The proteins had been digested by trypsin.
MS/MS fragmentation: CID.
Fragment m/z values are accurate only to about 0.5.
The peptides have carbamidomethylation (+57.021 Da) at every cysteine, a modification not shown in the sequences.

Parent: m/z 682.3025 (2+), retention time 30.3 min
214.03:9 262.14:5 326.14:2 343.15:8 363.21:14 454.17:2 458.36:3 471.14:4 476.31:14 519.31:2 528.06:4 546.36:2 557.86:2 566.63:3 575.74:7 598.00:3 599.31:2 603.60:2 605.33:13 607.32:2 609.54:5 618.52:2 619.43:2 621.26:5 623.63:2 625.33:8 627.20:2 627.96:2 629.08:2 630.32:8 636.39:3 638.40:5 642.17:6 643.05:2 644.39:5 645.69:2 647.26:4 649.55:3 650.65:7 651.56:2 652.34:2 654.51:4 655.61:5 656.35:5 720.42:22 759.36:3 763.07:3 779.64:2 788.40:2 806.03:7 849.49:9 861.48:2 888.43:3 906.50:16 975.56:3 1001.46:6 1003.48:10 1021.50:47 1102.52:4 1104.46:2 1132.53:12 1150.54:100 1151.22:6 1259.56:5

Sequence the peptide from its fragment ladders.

The precursor is at m/z 682.3025, its charge is 2+, and its neutral mass is 1362.590 Da.

Series: y; read from: C-terminus; start: water plus a proton (19.018):
y2 262.14: +243.12 = tentatively D + K/Q, or E + N, or G + W, or R + S, order unknown
y3 363.21: +101.07 = T
y4 476.31: +113.10 = L/I
y5 605.33: +129.02 = E
y6 720.42: +115.09 = D
y7 849.49: +129.07 = E
y8 906.50: +57.01 = G
y9 1021.50: +115.00 = maybe D
y10 1150.54: +129.04 = E
Mass difference, last y ion to MH+: 213.06 = tentatively G + R, or N + V, order unknown

b ladder (N-terminus first), start = proton (1.007):
b2 214.03: +213.02 = tentatively G + R, or N + V, order unknown
b3 343.15: +129.12 = E
b ion 644.39: +301.24 = tentatively D + W, order unknown
b ion 759.36: +114.97 = D
b ion 1001.46: +242.10 = tentatively E + L/I, or K/Q + N, order unknown
b ion 1102.52: +101.06 = T
Gap between the last b ion and the whole peptide (MH+, less water): 243.07 = tentatively D + K/Q, or E + N, or G + W, or R + S, order unknown

Result: [213.02 Da]E[115.00 Da]GEDELT[243.12 Da], incomplete where a mass is shown. Any L could be I.

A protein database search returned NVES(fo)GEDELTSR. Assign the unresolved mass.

213.02: NV, 213.111 by calculation
115.00: S(fo), 115.027 by calculation
243.12: SR, 243.133 by calculation
Calculated mass 1362.590 Da; observed 1362.590 Da.

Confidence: 0.90
Peak identities: y2 262.14; y3 363.21; y4 476.31; y5 605.33; y6 720.42; y7 849.49; y8 906.50; y9 1021.50; y10 1150.54; y11 2+ 625.33; b2 214.03; b3 343.15; b6 644.39; b7 759.36; b9 1001.46; b10 1102.52; y9-H2O 1003.48; y10-H2O 1132.53; b3-NH3 326.14; b6-NH3 627.20